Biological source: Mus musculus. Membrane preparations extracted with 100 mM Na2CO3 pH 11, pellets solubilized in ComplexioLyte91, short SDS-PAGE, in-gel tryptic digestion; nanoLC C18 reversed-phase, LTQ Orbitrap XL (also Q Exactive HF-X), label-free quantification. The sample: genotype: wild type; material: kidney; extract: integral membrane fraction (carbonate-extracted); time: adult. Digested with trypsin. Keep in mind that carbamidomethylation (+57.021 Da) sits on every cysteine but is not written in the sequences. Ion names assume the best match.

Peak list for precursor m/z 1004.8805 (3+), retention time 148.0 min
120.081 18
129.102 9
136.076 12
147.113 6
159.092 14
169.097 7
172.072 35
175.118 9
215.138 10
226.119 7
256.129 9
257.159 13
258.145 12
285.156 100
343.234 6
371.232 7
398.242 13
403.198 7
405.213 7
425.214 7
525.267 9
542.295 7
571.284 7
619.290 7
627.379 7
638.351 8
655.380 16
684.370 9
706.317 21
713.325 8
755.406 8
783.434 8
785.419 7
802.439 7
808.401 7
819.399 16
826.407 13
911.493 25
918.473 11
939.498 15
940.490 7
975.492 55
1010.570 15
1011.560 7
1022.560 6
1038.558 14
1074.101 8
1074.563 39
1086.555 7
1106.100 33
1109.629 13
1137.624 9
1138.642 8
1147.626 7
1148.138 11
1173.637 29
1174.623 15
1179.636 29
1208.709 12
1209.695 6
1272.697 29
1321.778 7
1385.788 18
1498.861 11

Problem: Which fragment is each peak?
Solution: 120.08 F immonium | 129.10 y1-H2O | 147.11 y1 | 159.09 W immonium | 169.10 int. PA | 172.07 b2 | 215.14 int. IT | 256.13 int. PAS | 257.16 a3 | 258.15 int. TGV | 285.16 b3 | 371.23 int. ITGV | 398.24 b4 | 403.20 int. FPAS | 405.21 int. TGVF | 571.28 int. PSSWL | 619.29 y5 | 627.38 a7 | 638.35 b7-NH3 | 655.38 b7 | 684.37 int. PSSWLI | 706.32 y6 | 755.41 y7-CH4SO | 785.42 b8-NH3 | 802.44 b8 | 819.40 y7 | 911.49 y9-CH4SO | 918.47 y8 | 975.49 y9 | 1010.57 y10-CH4SO | 1074.10 y21-CH4SO++ | 1074.56 y10 | 1106.10 y21++ | 1109.63 y11-CH4SO | 1147.63 y22-CH4SO++ | 1173.64 y11 | 1179.64 y22++ | 1208.71 y12-CH4SO | 1272.70 y12 | 1321.78 y13-CH4SO | 1385.79 y13 | 1498.86 y14

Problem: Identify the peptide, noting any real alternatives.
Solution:
1. NGIITGVFPASPSSWLIVVVGVISSM[Oxidation]HTK (0.99)

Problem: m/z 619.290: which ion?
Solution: At m/z 619.290 the ion is y5, which denotes the last 5 residues (SMHTK), charge 1+.